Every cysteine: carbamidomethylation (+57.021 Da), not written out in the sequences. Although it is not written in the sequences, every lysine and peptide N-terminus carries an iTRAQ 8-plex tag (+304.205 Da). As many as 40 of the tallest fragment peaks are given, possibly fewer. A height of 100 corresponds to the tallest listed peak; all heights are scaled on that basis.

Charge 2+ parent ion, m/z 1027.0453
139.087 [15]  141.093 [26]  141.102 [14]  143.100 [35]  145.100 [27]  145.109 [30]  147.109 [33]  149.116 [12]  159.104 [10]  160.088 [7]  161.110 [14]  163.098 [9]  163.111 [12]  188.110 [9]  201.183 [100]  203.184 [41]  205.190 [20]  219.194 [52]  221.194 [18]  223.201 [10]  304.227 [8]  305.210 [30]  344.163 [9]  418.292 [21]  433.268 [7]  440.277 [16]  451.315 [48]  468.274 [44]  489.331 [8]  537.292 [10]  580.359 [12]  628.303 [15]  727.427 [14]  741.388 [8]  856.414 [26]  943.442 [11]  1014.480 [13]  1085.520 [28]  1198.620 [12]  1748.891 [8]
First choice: YCLN[Deamidated]SAALQFEK
Conf.: 99%
Alternatives: none close
Mods: deamidation on N4
Mass error: -2.5 ppm
Bond coverage: 10 of 11
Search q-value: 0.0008
From protein: Peptide methionine sulfoxide reductase MsrB (msrB, B0JRU5)
Protein positions: 119-130
Species: Microcystis aeruginosa
Stretches of unproven order: L8-Q9
Fragment ions:
139.087 [15] [none]  141.093 [26] [none]  141.102 [14] [none]  143.100 [35] [none]  145.100 [27] [none]  145.109 [30] [none]  147.109 [33] [none]  149.116 [12] [none]  159.104 [10] [none]  160.088 [7] [none]  161.110 [14] [none]  163.098 [9] [none]  163.111 [12] [none]  188.110 [9] [none]  201.183 [100] [none]  203.184 [41] [none]  205.190 [20] [none]  219.194 [52] [none]  221.194 [18] [none]  223.201 [10] [none]  304.227 [8] [none]  305.210 [30] [whole tag]  344.163 [9] [none]  418.292 [21] [none]  433.268 [7] [none]  440.277 [16] [a(1)]  451.315 [48] [y(1)]  468.274 [44] [b(1)]  489.331 [8] [none]  537.292 [10] [none]  580.359 [12] [y(2)]  628.303 [15] [b(2)]  727.427 [14] [y(3)]  741.388 [8] [b(3)]  856.414 [26] [b(4)]  943.442 [11] [b(5)]  1014.480 [13] [b(6)]  1085.520 [28] [b(7)]  1198.620 [12] [none]  1748.891 [8] [none]

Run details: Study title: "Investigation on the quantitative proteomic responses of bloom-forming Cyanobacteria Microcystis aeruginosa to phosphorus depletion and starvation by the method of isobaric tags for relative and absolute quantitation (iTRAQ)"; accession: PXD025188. Taxonomy: Microcystis aeruginosa. The study asks how phosphorus limitation changes the proteome of the bloom-forming cyanobacterium Microcystis aeruginosa FACHB-905 and its microcystin production. Cultures were grown for 7 days at 5.4, 0.054 or 0 mg/L phosphorus, and biological replicates were combined in one 8-plex iTRAQ experiment. The runs are the 15 SCX fractions of that single labelled mixture. Sample conditions: strain: FACHB-905; material: cells; medium: BG-11 with varied phosphorus; time: 7 days; mixed conditions: phosphorus 5.4 mg/L (2 replicates), 0.054 mg/L (3 replicates), 0 mg/L (3 replicates); fraction: SCX fraction 5. Digestion protease: trypsin. Note that the data were acquired on Q Exactive HF with HCD fragmentation.